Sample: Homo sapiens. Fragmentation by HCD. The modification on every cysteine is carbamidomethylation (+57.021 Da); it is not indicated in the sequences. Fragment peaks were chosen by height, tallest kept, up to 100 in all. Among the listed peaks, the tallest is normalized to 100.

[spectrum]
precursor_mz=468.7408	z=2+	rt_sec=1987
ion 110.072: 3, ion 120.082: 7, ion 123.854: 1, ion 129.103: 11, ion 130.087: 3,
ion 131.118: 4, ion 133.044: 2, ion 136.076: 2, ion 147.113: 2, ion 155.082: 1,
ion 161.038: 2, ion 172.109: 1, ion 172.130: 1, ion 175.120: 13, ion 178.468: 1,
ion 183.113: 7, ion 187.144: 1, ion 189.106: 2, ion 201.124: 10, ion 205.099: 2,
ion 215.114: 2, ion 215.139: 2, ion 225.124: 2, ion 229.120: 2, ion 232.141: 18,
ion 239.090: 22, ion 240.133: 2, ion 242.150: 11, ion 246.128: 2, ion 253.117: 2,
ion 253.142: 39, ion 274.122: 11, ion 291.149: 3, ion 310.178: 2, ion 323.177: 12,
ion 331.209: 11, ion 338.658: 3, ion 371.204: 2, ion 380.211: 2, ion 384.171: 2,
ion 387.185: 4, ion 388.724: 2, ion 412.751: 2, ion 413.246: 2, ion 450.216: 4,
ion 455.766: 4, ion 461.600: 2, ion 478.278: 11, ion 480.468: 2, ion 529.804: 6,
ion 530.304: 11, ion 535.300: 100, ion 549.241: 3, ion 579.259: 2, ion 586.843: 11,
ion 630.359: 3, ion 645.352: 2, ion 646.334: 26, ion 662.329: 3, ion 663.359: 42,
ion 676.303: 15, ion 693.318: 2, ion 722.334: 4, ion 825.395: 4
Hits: {"CLQGFVGR": "almost certain, 99%"}
Modified residues: only the fixed ones | Chemical formula: C40H65N13O11S | Theoretical neutral mass: 935.4647 Da | Intensity explained: 53% | Backbone bonds with an ion: 7 of 7 | Protein match: Uncharacterized protein CXorf38 (CXorf38, Q8TB03) | Residues: 31-38 | Species: Homo sapiens | Measured neutral mass: 935.467 Da | Residues whose order the peaks leave open: none
Peak annotations: y1 (175.120); y2 (232.141); y3 (331.209); y4 (478.278); y5 (535.300); y6 (663.359); y7²⁺ (388.724); b2 (274.122); y2-NH3 (215.114); y6-NH3 (646.334); y7-NH3²⁺ (380.211); b3-H2O (384.171); a1 (133.044); a2 (246.128); int GF (205.099); int LQ (242.150); imm. F (120.082)